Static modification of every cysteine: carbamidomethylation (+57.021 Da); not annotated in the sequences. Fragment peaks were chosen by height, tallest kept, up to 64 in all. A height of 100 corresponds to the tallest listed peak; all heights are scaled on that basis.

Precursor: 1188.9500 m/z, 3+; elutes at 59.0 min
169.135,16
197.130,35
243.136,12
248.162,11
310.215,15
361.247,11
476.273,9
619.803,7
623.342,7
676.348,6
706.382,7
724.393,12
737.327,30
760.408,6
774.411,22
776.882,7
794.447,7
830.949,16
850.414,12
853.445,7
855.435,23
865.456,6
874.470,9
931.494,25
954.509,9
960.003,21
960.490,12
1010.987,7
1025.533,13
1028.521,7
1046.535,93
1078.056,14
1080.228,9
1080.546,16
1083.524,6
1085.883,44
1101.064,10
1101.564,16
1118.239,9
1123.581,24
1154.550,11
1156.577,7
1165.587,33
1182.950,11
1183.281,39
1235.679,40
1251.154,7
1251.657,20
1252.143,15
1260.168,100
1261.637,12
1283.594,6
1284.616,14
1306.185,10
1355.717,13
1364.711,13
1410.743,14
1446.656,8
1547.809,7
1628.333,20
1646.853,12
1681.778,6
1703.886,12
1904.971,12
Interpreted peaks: 248.162 is y2; 361.247 is y3; 476.273 is y4; 623.342 is y5; 724.393 is y6; 855.435 is y7; 954.509 is y8; 1025.533 is y9; 1235.679 is y11; 1364.711 is y12; 1646.853 is y15; 1703.886 is y16; 1904.971 is y18; 1078.056 is y20++; 1260.168 is y24++; 1628.333 is y31++; 1085.883 is y31+++; 1123.581 is y32+++; 197.130 is b2; 310.215 is b3; 794.447 is b8; 931.494 is b9; 1046.535 is b10; 1410.743 is b14; 1547.809 is b15; 774.411 is b15++; 830.949 is b16++; 874.470 is b17++; 960.003 is b19++; 1101.064 is b22++; 1165.587 is b23++; 1306.185 is b26++; 1355.717 is b27++; 1251.154 is y24-H2O++; 1251.657 is y24-NH3++; 706.382 is b7-NH3; 1028.521 is b10-H2O; 865.456 is b17-H2O++; 1156.577 is b23-H2O++; 1261.637 is b25-H2O++; 169.135 is a2; 1182.950 is precursor-H2O+++; 1183.281 is precursor-NH3+++; 1101.564 is b22++ 13C
Best match: PVLPTQSAHDPPAVHLSNGPGQEPIAVMTFDLTK
Confidence: firm
PTMs: none; Calculated mass: 3563.8083 Da; Precursor error: +5.6 ppm; Observed mass: 3563.828 Da; Order taken from the database: P1-V2, P4-A8, P11-V14, P20-Q22, P24-I25, T33-K34

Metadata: Sample from Homo sapiens. Cleaved with trypsin. Fragmented using HCD.